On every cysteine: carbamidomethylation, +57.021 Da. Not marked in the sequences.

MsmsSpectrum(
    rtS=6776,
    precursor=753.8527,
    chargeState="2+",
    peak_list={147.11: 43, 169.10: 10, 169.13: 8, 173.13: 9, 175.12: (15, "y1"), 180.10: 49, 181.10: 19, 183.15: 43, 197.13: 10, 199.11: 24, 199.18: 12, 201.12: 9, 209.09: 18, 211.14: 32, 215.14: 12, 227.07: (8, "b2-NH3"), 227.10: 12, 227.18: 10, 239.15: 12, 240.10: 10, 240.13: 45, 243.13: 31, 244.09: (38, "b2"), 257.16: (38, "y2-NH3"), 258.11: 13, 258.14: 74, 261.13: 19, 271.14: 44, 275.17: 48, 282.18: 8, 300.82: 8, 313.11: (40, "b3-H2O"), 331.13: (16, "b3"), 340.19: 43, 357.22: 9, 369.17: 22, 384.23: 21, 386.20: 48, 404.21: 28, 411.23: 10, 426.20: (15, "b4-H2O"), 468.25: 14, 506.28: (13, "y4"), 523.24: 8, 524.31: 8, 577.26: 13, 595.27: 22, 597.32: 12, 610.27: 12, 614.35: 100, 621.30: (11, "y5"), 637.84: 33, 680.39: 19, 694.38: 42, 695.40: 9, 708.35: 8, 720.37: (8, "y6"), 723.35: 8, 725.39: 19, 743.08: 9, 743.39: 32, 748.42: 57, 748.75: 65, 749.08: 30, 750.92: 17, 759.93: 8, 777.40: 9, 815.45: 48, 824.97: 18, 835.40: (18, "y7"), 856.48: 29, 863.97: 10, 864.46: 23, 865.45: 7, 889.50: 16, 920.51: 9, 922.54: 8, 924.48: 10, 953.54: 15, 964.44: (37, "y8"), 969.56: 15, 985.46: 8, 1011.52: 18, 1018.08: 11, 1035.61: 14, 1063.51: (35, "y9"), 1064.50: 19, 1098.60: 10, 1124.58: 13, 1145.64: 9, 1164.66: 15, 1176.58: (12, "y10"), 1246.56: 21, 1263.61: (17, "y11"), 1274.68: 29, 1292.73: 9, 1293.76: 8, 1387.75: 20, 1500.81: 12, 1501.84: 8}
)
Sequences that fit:
#1 DQSLVEDVDTMVR (confidence 90%)
Mods: none; Chemical formula: C61H103N17O25S; Precursor error: -8.2 ppm; Matched intensity: 15%; Cleavages seen: 9 of 12; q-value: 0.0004; Precursor neutral mass: 1505.691 Da; Order not shown by the fragments: D1-Q2, T10-V12
Looks chimeric with: EPEKEIRPALELLEPIEQK (3+, m/z 754.42): y1 147.11, b2 227.10, y2 275.17, y3 404.21, y5 614.35, y6 743.39, y7 856.48, y8 969.56, y9 1098.60

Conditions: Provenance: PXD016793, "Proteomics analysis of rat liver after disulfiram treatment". The analysed material came from Rattus norvegicus. The sample: strain: Sprague-Dawley; material: liver; treatment: none (standard diet alone); dose: 0 mg/kg body weight; medium: standard diet; time: 12 weeks. The protein sample was treated with trypsin for digestion. MS/MS on Q Exactive, fragmentation by HCD.